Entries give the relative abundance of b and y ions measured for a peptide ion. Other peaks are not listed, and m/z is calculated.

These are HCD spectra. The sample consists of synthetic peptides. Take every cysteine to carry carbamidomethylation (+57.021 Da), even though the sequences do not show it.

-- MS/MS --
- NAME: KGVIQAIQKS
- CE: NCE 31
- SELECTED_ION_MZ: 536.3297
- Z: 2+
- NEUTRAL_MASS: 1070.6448
# mz | Height | Annotation
186.124 | 36 | b2
234.145 | 673 | y2
285.192 | 164 | b3
362.203 | 200 | y3
398.276 | 254 | b4
475.287 | 127 | y4
483.808 | 55 | b9^2+
526.335 | 109 | b5
546.325 | 145 | y5
597.372 | 563 | b6
674.383 | 145 | y6
710.456 | 999 | b7
787.467 | 182 | y7
838.515 | 999 | b8
886.536 | 73 | y8
943.557 | 309 | y9

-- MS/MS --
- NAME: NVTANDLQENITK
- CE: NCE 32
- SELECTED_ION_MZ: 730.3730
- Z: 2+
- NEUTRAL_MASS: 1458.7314
# mz | Height | Annotation
147.113 | 120 | y1
214.119 | 809 | b2
248.160 | 310 | y2
315.166 | 230 | b3
361.245 | 60 | y3
386.203 | 40 | b4
475.287 | 270 | y4
604.330 | 350 | y5
732.389 | 310 | y6
845.473 | 360 | y7
960.500 | 280 | y8
1074.543 | 559 | y9
1145.580 | 539 | y10
1246.627 | 999 | y11

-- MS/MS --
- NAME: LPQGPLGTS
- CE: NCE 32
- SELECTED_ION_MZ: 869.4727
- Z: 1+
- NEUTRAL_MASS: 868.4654
# mz | Height | Annotation
211.144 | 230 | b2
339.203 | 130 | b3
396.224 | 370 | b4
474.256 | 649 | y5
493.277 | 180 | b5
531.277 | 619 | y6
606.361 | 300 | b6
663.382 | 230 | b7
756.389 | 999 | y8

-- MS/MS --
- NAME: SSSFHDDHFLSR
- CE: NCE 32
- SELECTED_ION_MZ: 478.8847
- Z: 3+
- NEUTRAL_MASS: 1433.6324
# mz | Height | Annotation
175.071 | 190 | b2
175.119 | 110 | y1
261.655 | 20 | y4^2+
262.103 | 20 | b3
262.151 | 150 | y2
330.185 | 100 | y5^2+
375.235 | 380 | y3
387.698 | 90 | y6^2+
445.212 | 130 | y7^2+
457.175 | 40 | b8^2+
513.741 | 999 | y8^2+
522.303 | 480 | y4
546.231 | 10 | b5
587.275 | 250 | y9^2+
630.791 | 330 | y10^2+
659.362 | 250 | y5
661.258 | 30 | b6
674.307 | 140 | y11^2+
774.389 | 150 | y6
776.285 | 40 | b7
889.416 | 320 | y7
913.344 | 20 | b8
1026.475 | 70 | y8

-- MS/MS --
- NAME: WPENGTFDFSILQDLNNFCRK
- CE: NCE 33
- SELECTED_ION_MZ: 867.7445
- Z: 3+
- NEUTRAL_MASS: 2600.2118
# mz | Height | Annotation
284.139 | 146 | b2
303.214 | 146 | y2
413.182 | 97 | b3
463.245 | 171 | y3
476.245 | 97 | y7^2+
533.759 | 146 | y8^2+
584.246 | 195 | b5
597.788 | 122 | y9^2+
610.313 | 171 | y4
654.330 | 171 | y10^2+
710.872 | 122 | y11^2+
724.356 | 317 | y5
754.388 | 122 | y12^2+
827.922 | 97 | y13^2+
838.399 | 560 | y6
947.389 | 366 | b8
951.483 | 634 | y7
958.970 | 122 | y15^2+
1066.510 | 926 | y8
1095.026 | 219 | y18^2+
1159.547 | 122 | y19^2+
1181.490 | 171 | b10
1194.568 | 999 | y9
1307.652 | 901 | y10
1507.769 | 219 | y12

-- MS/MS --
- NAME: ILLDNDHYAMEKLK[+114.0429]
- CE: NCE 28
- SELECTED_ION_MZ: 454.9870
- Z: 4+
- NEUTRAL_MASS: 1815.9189
# mz | Height | Annotation
227.175 | 300 | b2
261.156 | 130 | y1
374.240 | 70 | y2
381.713 | 10 | y5^2+
455.286 | 80 | b4
502.335 | 50 | y3
530.924 | 70 | y12^3+
567.292 | 60 | y8^2+
568.619 | 20 | y13^3+
624.806 | 80 | y9^2+
631.377 | 70 | y4
681.827 | 180 | y10^2+
739.341 | 999 | y11^2+
762.418 | 90 | y5
795.883 | 320 | y12^2+
833.455 | 110 | y6
996.518 | 60 | y7

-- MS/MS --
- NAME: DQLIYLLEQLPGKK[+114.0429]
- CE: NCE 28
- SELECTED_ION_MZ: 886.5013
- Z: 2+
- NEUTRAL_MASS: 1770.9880
# mz | Height | Annotation
244.093 | 270 | b2
261.156 | 190 | y1
357.177 | 500 | b3
446.272 | 30 | y3
470.261 | 220 | b4
543.325 | 999 | y4
633.324 | 150 | b5
651.874 | 30 | y10^2+
656.409 | 200 | y5
708.417 | 30 | y11^2+
746.408 | 180 | b6
784.468 | 100 | y6
859.492 | 150 | b7
913.510 | 300 | y7
988.535 | 110 | b8
1026.594 | 270 | y8
1116.594 | 120 | b9
1139.678 | 210 | y9
1229.678 | 140 | b10
1302.742 | 450 | y10
1415.826 | 140 | y11

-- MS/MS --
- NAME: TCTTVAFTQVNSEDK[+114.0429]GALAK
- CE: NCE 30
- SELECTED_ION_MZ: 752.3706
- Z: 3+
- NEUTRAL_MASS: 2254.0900
# mz | Height | Annotation
147.113 | 170 | y1
218.150 | 290 | y2
262.086 | 929 | b2
331.234 | 190 | y3
363.133 | 170 | b3
402.271 | 60 | y4
459.293 | 250 | y5
464.181 | 60 | b4
516.770 | 70 | y9^2+
563.249 | 70 | b5
573.791 | 110 | y10^2+
623.325 | 80 | y11^2+
634.286 | 90 | b6
687.355 | 90 | y12^2+
701.430 | 270 | y6
737.878 | 320 | y13^2+
781.355 | 50 | b7
811.413 | 290 | y14^2+
816.457 | 260 | y7
846.931 | 390 | y15^2+
896.465 | 150 | y16^2+
945.500 | 230 | y8
946.989 | 100 | y17^2+
997.513 | 180 | y18^2+
1010.461 | 30 | b9
1032.532 | 440 | y9
1146.575 | 999 | y10
1245.643 | 470 | y11
1373.702 | 160 | y12
1474.750 | 210 | y13
1621.818 | 80 | y14
1692.855 | 40 | y15

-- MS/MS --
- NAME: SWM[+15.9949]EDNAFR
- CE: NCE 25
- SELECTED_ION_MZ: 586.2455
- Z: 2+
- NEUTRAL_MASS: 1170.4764
# mz | Height | Annotation
175.119 | 60 | y1
274.119 | 519 | b2
322.187 | 80 | y2
393.224 | 50 | y3
421.154 | 80 | b3
449.690 | 310 | y7^2+
507.267 | 100 | y4
542.729 | 160 | y8^2+
550.197 | 30 | b4
622.294 | 170 | y5
665.224 | 20 | b5
751.337 | 529 | y6
850.304 | 10 | b7
898.372 | 999 | y7

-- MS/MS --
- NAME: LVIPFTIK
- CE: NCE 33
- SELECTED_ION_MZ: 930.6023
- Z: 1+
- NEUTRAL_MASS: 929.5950
# mz | Height | Annotation
147.113 | 50 | y1
213.160 | 170 | b2
260.197 | 70 | y2
326.244 | 40 | b3
361.245 | 140 | y3
423.297 | 20 | b4
508.313 | 40 | y4
605.366 | 999 | y5
671.413 | 60 | b6
718.450 | 140 | y6